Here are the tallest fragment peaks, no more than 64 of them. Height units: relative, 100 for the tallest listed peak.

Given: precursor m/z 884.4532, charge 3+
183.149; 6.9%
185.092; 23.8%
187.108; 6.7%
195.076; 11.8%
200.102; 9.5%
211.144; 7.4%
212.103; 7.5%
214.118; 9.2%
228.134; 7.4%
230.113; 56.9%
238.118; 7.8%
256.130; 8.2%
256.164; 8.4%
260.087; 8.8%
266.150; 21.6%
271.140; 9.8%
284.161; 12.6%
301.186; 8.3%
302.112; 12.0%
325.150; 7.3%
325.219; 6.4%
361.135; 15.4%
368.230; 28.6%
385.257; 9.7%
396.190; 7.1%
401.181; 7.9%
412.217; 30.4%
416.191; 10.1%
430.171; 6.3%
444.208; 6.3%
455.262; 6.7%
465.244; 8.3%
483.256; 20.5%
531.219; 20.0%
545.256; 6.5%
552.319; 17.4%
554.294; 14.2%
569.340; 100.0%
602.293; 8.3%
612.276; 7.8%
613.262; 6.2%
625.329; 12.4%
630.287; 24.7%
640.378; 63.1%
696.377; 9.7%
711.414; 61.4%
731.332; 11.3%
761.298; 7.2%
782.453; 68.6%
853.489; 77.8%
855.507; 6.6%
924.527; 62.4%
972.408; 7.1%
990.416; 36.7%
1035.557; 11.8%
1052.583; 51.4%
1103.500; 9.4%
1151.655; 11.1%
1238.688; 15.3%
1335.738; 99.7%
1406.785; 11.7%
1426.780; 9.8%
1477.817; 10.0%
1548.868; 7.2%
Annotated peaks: y3 +PLR = 385.257, y5 +PS = 569.340, y6 +A = 640.378, y7 +A = 711.414, y8 +A = 782.453, y9 +A = 853.489, y10 +A = 924.527, y11 +Q = 1052.583, y12 +V = 1151.655, y13 +S = 1238.688, y14 +P = 1335.738, y15 +A = 1406.785, y16 +A = 1477.817, b2 +TQ = 230.113, b3 +W = 416.191, b4 +D = 531.219, b5 +V = 630.287, b6 +T = 731.332, b9 +SGD = 990.416, b10 +I = 1103.500, y3-NH3 = 368.230, y4-NH3 = 455.262, y4-NH3++ = 228.134, y5-NH3 = 552.319, y11-NH3 = 1035.557, b2-H2O = 212.103, b5-H2O = 612.276, b5-NH3 = 613.262, b9-H2O = 972.408, a5 = 602.293, internal PL-CO = 183.149, internal PS = 185.092, internal SV = 187.108, internal QA = 200.102, internal PL = 211.144, internal AAA = 214.118, internal APS-H2O = 238.118, internal APS = 256.130, internal IAA = 256.164, internal SGD = 260.087, internal PSV-H2O = 266.150, internal QAA = 271.140, internal PSV = 284.161, internal WD = 302.112, internal TSGD = 361.135, internal WDV = 401.181, internal PSVQ = 412.217, internal QWD = 430.171, internal PSVQA = 483.256, internal PSVQAA = 554.294
Best hit: TQWDVTSGDIAAAPSVQAAAAAPSPLR
Match confidence: 99%
Formula: C115H183N33O39; Matched intensity: 91%; Bond coverage: 20 of 26; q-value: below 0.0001; Organism: Leishmania mexicana; Order taken from the database: T1-Q2, S7-D9, P23-S24, P25-R27

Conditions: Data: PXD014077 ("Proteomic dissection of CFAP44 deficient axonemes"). The sample is from Leishmania mexicana MHOM/GT/2001/U1103. Conditions of this sample: strain: MHOM/GT/2001/U1103 Cas9 T7; material: flagellar skeletons (axonemes) of promastigotes; genotype: parental (Cas9 T7); extract: detergent- and salt-insoluble flagellar skeleton fraction. The digestion used trypsin. Peptides were fragmented with HCD and the spectra were recorded on Q Exactive.